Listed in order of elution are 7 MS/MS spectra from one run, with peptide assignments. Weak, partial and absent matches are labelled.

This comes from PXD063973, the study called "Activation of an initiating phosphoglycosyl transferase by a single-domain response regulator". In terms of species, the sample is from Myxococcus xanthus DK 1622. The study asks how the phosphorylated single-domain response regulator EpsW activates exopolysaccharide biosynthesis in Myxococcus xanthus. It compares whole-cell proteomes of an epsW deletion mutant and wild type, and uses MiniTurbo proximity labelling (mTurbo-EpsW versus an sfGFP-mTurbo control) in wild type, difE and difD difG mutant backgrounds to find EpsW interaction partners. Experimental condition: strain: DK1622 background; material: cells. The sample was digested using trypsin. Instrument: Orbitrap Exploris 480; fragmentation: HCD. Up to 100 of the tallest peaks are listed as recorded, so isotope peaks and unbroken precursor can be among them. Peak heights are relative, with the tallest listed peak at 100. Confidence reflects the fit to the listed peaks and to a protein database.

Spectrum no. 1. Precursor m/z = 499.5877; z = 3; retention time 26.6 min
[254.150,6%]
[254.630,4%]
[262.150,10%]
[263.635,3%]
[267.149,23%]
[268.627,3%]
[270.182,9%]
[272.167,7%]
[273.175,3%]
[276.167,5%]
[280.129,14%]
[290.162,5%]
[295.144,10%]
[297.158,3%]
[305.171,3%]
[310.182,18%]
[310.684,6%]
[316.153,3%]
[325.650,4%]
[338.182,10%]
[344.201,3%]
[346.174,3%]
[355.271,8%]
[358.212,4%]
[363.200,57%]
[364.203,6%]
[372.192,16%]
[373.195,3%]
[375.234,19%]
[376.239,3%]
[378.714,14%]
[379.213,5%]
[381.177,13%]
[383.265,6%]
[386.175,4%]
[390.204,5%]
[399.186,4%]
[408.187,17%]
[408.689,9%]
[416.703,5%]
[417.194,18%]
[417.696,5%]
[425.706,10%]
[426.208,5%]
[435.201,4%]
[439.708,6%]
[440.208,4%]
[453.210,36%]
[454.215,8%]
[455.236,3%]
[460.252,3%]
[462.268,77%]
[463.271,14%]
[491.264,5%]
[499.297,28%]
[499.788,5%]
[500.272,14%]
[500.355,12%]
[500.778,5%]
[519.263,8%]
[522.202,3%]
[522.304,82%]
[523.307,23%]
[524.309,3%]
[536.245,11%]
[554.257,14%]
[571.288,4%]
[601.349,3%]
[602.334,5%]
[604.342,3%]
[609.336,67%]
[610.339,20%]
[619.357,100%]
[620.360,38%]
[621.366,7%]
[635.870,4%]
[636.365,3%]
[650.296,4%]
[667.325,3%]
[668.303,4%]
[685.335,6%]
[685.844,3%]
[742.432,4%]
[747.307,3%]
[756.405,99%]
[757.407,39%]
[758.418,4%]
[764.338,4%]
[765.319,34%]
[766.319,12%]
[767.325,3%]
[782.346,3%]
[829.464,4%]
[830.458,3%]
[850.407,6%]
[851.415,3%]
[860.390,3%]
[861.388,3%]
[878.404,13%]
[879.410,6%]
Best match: HSLDTNN[-17.0265]IPFLSR (prob. 75%)
Measured neutral mass: 1495.741 Da
Matched peaks: 262.15: y2, 375.23: y3, 522.30: y4, 619.36: y5, 310.18: y5^2+, 829.46: y7, 338.18: b3, 453.21: b4, 554.26: b5, 668.30: b6, 765.32: b7, 878.40: b8, 439.71: b8^2+, 358.21: y3-17, 601.35: y5-18, 602.33: y5-17, 571.29: y10-18^2+, 435.20: b4-18, 536.25: b5-18, 268.63: b5-18^2+, 650.30: b6-18, 325.65: b6-18^2+, 747.31: b7-18, 860.39: b8-18, 850.41: a8, 316.15: SLD internal, 310.68: y5^2+ iso1, 376.24: y3 iso1, 440.21: b8^2+ iso1, 454.22: b4 iso1, 523.31: y4 iso1, 524.31: y4 iso2, 620.36: y5 iso1, 621.37: y5 iso2, 766.32: b7 iso1, 767.33: b7 iso2, 851.42: a8 iso1, 861.39: b8-18 iso1, 879.41: b8 iso1

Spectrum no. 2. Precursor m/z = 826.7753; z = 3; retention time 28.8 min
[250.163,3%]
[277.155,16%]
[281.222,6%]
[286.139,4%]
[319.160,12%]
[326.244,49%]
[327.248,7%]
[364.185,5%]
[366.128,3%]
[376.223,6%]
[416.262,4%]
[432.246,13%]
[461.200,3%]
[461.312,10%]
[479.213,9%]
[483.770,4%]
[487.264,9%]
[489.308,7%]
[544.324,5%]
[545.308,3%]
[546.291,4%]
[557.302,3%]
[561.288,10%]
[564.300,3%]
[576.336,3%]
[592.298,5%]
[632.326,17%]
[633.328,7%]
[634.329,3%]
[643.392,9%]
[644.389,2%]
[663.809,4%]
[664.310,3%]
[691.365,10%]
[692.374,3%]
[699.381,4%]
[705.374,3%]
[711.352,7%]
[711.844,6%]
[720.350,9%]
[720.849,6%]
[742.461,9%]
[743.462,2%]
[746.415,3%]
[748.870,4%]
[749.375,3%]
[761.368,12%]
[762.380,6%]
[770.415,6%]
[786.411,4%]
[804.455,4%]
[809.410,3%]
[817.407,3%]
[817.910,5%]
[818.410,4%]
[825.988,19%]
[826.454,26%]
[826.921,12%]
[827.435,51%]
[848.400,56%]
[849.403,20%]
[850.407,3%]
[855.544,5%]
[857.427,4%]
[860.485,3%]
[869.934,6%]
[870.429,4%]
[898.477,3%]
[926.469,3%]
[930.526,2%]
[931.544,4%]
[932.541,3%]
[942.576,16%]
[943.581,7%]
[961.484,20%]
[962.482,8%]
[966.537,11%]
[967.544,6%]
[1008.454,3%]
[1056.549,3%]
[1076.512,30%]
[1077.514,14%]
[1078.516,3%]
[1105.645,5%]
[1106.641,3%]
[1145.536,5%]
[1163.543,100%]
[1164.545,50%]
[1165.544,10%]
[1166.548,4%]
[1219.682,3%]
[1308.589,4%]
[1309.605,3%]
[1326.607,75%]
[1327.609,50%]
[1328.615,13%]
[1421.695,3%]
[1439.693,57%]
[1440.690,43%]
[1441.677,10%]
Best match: DAVLAALKEEGVNAEPVAAAPDAVR with an M+2 precursor (prob. 30%)
Measured neutral mass: 2477.304 Da (M+2 peak)
Matched peaks: 557.30: y5, 699.38: y7, 770.42: y8, 966.54: y10, 483.77: y10^2+, 286.14: b3, 691.37: b14^2+, 632.33: y13-17^2+, 967.54: y10 iso1

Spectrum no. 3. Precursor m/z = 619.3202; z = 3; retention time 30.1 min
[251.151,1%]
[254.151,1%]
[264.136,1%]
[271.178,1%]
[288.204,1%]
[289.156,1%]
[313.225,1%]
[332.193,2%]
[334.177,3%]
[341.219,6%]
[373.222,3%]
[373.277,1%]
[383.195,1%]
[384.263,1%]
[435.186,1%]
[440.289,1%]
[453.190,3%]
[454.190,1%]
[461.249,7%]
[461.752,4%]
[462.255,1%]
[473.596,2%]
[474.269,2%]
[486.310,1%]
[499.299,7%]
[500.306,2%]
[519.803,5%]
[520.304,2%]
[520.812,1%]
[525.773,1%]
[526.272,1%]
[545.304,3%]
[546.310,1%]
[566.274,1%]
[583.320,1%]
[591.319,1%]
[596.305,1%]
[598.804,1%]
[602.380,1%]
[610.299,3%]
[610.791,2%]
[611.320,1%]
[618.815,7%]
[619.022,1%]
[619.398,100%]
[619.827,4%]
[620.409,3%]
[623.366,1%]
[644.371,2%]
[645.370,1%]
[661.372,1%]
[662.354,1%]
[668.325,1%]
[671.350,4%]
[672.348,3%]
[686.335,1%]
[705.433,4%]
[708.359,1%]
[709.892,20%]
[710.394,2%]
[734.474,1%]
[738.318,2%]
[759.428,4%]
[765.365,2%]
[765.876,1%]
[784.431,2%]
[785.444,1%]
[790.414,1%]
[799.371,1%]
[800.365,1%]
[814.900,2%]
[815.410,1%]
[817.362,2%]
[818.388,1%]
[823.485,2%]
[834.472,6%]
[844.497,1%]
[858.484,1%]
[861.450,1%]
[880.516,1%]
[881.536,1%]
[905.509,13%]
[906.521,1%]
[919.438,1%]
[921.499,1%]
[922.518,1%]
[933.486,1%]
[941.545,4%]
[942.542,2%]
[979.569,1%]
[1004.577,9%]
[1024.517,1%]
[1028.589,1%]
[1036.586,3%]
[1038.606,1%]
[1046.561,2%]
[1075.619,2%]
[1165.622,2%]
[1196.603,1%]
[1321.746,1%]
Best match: GATHAFTMPPSLVAGLER with an M+1 precursor (prob. 80%)
Measured neutral mass: 1854.939 Da (M+1 peak)
Matched peaks: 474.27: y4, 545.30: y5, 644.37: y6, 844.50: y8, 941.55: y9, 1038.61: y10, 519.80: y10^2+, 686.34: b7, 817.36: b8, 668.33: b7-18, 799.37: b8-18, 520.30: y10^2+ iso1, 546.31: y5 iso1, 645.37: y6 iso1, 942.54: y9 iso1

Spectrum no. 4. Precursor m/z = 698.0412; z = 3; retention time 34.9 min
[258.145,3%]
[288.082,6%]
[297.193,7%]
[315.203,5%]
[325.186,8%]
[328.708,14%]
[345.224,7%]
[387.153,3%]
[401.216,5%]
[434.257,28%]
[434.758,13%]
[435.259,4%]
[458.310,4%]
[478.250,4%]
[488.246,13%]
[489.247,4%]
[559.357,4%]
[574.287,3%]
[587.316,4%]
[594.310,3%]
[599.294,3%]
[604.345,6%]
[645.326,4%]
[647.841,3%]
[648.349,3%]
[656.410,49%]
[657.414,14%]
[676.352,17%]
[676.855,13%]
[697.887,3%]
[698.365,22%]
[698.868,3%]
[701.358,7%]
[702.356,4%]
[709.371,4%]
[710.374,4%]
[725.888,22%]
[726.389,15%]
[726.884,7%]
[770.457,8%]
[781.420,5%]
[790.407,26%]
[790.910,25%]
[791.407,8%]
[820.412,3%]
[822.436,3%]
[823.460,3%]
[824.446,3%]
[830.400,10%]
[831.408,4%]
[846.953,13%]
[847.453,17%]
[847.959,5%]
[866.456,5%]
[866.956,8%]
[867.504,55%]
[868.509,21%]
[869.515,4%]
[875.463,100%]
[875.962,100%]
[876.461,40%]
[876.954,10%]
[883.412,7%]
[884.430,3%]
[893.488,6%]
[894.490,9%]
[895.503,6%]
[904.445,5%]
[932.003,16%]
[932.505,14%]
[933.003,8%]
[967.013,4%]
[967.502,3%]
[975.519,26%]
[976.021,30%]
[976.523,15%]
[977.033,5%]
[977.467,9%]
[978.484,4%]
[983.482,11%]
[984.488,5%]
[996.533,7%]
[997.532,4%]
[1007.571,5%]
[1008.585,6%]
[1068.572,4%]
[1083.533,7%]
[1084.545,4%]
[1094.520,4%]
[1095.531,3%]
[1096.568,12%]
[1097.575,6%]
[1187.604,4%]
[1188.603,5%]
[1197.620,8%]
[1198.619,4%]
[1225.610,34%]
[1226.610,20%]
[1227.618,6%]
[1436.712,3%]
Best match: no peptide assigned
Measured neutral mass: 2091.102 Da

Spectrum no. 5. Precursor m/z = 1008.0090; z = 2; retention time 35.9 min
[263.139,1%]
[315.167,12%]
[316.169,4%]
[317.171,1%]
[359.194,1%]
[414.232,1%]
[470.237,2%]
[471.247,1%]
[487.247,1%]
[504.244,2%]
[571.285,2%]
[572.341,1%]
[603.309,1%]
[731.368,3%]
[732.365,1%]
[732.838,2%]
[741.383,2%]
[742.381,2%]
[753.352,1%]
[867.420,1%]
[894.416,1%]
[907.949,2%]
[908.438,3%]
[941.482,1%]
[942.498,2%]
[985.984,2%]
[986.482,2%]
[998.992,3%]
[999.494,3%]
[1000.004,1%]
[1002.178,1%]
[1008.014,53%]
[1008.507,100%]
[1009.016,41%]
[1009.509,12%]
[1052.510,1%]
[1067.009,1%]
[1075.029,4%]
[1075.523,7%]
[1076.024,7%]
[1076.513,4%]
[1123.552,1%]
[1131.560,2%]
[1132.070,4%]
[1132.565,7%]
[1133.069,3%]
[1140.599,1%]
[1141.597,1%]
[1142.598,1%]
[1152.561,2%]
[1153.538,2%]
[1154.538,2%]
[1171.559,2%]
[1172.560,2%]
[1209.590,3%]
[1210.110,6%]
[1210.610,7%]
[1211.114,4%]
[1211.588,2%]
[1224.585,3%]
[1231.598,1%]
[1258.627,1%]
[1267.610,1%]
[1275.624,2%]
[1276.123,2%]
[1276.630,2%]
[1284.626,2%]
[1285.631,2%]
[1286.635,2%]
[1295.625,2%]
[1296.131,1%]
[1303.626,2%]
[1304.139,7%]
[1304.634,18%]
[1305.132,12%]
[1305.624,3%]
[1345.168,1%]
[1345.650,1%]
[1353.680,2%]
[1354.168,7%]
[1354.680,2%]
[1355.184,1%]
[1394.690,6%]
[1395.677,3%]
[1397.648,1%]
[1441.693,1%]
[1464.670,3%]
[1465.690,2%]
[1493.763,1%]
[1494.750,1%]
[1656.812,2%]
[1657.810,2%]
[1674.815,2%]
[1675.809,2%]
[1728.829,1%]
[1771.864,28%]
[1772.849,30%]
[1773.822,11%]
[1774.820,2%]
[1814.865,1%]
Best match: TVSSFVGLATGELPFQDPK plus a sodium ion in place of a proton (+21.982 Da), site not determined (prob. 90%)
Protein: Peptidyl-prolyl cis-trans isomerase (MXAN_3764, Q1D5X7); Measured neutral mass: 2014.003 Da
Matched peaks: 359.19: y3, 487.25: y4, 731.37: y6, 1052.51: y9, 1153.54: y10, 1224.59: y11, 1394.69: y13, 1493.76: y14, 1814.87: y17, 907.95: y17^2+, 1171.56: b12, 1284.63: b13, 1656.81: b16, 1771.86: b17, 504.24: b5-18, 603.31: b6-18, 998.99: parent-18^2+, 732.37: y6 iso1, 999.49: parent-18^2+ iso1, 1000.00: parent-18^2+ iso2, 1154.54: y10 iso1, 1172.56: b12 iso1, 1285.63: b13 iso1, 1286.64: b13 iso2, 1657.81: b16 iso1

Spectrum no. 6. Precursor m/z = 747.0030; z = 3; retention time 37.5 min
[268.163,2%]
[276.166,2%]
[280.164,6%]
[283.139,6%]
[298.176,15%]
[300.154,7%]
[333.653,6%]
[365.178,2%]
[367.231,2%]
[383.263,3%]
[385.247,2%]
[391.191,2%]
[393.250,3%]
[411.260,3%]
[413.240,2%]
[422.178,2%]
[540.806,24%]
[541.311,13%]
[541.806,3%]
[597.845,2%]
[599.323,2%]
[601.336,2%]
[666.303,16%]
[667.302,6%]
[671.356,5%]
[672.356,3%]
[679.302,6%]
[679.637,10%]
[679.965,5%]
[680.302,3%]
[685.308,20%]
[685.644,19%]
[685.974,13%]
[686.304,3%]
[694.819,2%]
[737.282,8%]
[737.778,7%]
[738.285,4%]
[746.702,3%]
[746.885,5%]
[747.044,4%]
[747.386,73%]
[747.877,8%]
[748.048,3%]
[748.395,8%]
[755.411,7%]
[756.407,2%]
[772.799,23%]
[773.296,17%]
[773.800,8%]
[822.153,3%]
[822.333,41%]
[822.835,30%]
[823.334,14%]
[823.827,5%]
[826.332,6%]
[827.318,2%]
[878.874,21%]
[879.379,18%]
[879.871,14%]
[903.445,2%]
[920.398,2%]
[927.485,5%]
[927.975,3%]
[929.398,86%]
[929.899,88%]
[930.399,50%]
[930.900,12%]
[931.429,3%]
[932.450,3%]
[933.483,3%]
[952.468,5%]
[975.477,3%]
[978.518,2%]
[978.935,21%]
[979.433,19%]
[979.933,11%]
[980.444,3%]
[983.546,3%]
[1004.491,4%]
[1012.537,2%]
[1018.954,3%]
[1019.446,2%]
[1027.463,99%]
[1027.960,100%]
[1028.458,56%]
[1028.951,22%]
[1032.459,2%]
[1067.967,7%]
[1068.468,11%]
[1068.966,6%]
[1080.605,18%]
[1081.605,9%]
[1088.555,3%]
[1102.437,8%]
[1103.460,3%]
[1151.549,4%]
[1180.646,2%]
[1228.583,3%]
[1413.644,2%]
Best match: NAPVTIVAFSDFEC[+57.0215]PFC[+57.0215]SR with a sodium ion in place of a proton (+21.982 Da) (unlocalised) (prob. 90%)
Protein: DSBA-like thioredoxin domain protein (MXAN_3206, Q1D7G6); Measured neutral mass: 2237.987 Da
Matched peaks: 422.18: y3, 666.30: y5, 333.65: y5^2+, 826.33: y6, 1102.44: y8, 737.28: y11^2+, 772.80: y12^2+, 822.33: y13^2+, 878.87: y14^2+, 929.40: y15^2+, 978.94: y16^2+, 1027.46: y17^2+, 685.31: y17^3+, 283.14: b3, 920.40: y15-18^2+, 1018.95: y17-17^2+, 365.18: b4-17, 268.16: APV internal, 280.16: PVT-18 internal, 298.18: PVT internal, 385.25: TIVA internal, 411.26: PVTI internal, 667.30: y5 iso1, 685.64: y17^3+ iso1, 685.97: y17^3+ iso2, 686.30: y17^3+ iso3, 737.78: y11^2+ iso1, 738.29: y11^2+ iso2, 773.30: y12^2+ iso1, 773.80: y12^2+ iso2, 822.84: y13^2+ iso1, 823.33: y13^2+ iso2, 879.38: y14^2+ iso1, 929.90: y15^2+ iso1, 930.40: y15^2+ iso2, 930.90: y15^2+ iso3, 979.43: y16^2+ iso1, 979.93: y16^2+ iso2, 980.44: y16^2+ iso3, 1027.96: y17^2+ iso1, 1028.46: y17^2+ iso2

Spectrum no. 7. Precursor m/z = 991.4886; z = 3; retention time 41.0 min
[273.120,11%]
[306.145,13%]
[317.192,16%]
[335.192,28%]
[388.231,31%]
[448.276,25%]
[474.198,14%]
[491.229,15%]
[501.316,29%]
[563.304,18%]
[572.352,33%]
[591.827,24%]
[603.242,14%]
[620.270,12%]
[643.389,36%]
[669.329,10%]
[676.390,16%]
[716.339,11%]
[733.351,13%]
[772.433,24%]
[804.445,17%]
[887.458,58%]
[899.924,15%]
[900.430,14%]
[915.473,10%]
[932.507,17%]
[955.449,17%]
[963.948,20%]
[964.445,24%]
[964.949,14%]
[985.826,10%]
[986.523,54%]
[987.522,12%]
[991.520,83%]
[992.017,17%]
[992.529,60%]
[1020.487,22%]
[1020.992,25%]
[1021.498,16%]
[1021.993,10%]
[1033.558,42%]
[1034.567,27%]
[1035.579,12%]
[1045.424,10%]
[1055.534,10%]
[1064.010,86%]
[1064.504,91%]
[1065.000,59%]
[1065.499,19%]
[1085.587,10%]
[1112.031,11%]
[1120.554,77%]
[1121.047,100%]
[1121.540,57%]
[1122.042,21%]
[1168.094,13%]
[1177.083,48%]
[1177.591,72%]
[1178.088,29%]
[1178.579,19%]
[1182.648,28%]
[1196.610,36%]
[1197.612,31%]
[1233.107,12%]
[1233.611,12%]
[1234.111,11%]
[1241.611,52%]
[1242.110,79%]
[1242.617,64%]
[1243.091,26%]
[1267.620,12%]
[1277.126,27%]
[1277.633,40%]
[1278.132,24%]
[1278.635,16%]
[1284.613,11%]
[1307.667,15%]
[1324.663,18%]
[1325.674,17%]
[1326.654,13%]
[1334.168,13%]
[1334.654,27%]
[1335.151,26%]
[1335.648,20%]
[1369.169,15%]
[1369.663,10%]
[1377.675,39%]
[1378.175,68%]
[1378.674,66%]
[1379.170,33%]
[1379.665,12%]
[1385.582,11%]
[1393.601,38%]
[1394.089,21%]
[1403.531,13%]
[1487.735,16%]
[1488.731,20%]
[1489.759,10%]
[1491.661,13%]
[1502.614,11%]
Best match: not identified
Measured neutral mass: 2971.444 Da